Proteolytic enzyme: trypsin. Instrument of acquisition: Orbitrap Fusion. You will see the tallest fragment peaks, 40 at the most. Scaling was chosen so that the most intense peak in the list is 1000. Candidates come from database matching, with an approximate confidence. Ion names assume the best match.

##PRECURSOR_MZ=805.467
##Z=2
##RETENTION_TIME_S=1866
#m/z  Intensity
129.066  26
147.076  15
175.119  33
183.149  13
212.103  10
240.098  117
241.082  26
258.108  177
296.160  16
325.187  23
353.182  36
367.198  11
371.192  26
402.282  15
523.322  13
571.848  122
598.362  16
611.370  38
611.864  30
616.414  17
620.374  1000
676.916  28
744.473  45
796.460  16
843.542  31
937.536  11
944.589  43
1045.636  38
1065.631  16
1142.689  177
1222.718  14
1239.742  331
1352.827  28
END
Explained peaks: 175.119 y1+ +R; 402.282 y3+ +VK; 616.414 y5+ +TI; 744.473 y6+ +Q; 843.542 y7+ +V; 944.589 y8+ +T; 1045.636 y9+ +T; 523.322 y9++; 1142.689 y10+ +P; 571.848 y10++; 1239.742 y11+ +P; 620.374 y11++; 1352.827 y12+ +L; 676.916 y12++; 258.108 b2+ +EQ; 371.192 b3+ +L; 1222.718 y11-NH3+; 611.370 y11-H2O++; 611.864 y11-NH3++; 240.098 b2-H2O+; 241.082 b2-NH3+; 353.182 b3-H2O+; 796.460 precursor-H2O++; 296.160 internal-PPT
Match: EQLPPTTVQTIVKR - firm
Mods: none; Calculated mass: 1608.9199 Da; Share of listed intensity explained: 94%; Protein: Kinesin-like protein KIF1C (KIF1C, O43896); Location: 697-710; Precursor neutral mass: 1608.919 Da; Order taken from the database: E1-Q2, T10-I11, V12-K13